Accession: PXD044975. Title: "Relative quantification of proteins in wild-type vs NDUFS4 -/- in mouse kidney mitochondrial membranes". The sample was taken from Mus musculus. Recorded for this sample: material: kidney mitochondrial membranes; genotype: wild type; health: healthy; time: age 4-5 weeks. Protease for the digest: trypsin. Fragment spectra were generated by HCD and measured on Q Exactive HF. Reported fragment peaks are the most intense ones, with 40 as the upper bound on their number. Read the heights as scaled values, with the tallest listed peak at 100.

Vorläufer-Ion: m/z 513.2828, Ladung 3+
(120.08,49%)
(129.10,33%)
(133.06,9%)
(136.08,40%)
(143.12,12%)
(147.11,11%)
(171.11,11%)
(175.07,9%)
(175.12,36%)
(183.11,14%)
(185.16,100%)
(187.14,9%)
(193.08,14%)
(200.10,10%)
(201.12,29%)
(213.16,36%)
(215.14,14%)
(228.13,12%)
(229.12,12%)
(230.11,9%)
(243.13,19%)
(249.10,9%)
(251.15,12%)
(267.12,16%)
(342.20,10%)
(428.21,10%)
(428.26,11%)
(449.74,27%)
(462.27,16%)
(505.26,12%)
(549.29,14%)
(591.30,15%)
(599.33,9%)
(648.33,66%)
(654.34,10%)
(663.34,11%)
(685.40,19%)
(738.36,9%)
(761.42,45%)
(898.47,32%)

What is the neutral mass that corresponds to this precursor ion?
1536.827 Da, i.e. (m/z − 1.00728) × 3.

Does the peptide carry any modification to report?
Nope.

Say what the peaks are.
y1: 175.12
y4: 462.27
y6: 648.33
y7: 761.42
y8: 898.47
y8++: 449.74
y10++: 549.29
y12++: 663.34
b2: 213.16
b3: 342.20
y9-NH3++: 505.26
y12-H2O++: 654.34
a2: 185.16
int(VA-CO): 143.12
int(VA): 171.11
int(TV-H2O): 183.11
int(AQ): 200.10
int(TV): 201.12
int(LE-CO): 215.14
int(EV): 229.12
int(LE): 243.13
int(HL): 251.15
int(EVAQ): 428.21

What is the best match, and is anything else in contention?
VLEVAQHLGESTVR
Confidence in the match: 0.99

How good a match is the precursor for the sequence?
m/z calculated: 513.2826. Resulting error: +0.4 ppm.